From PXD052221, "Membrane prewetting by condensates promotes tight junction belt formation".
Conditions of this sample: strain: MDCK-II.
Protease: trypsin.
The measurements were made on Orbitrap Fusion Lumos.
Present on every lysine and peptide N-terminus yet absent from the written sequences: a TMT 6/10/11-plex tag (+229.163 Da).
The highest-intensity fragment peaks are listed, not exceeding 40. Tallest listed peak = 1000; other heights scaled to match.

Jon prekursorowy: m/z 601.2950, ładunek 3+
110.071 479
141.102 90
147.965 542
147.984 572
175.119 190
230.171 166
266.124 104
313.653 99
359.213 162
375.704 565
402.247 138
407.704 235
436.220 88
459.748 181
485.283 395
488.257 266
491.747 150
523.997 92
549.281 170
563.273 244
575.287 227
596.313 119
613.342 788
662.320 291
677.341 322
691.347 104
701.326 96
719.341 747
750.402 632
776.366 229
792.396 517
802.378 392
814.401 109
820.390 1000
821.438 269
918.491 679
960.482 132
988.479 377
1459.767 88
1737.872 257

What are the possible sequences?
EESSGTPAHQM(ox)NLR (very high, 99%)

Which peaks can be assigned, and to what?
b6 at 820.39, y5-CH4SO at 613.34, b5 at 719.34, y8-CH4SO at 918.49, y6-CH4SO at 750.40, y6-CH4SO++ at 375.70, a6 at 792.40, imm H at 110.07, y4-CH4SO at 485.28, b6-H2O at 802.38, b8 at 988.48, y5 at 677.34, b4 at 662.32, y7-CH4SO at 821.44, b2 at 488.26, b9++ at 563.27, y6++ at 407.70, b3 at 575.29, y1 at 175.12, y8-CH4SO++ at 459.75, y4 at 549.28, intact tag at 230.17, b1 at 359.21, y8++ at 491.75, y3 at 402.25, a8 at 960.48, y6 at 814.40, a5 at 691.35, int(HQ) at 266.12, b5-H2O at 701.33

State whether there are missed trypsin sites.
It has none.

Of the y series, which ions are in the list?
y1, y3, y4, y5, y6 and y8.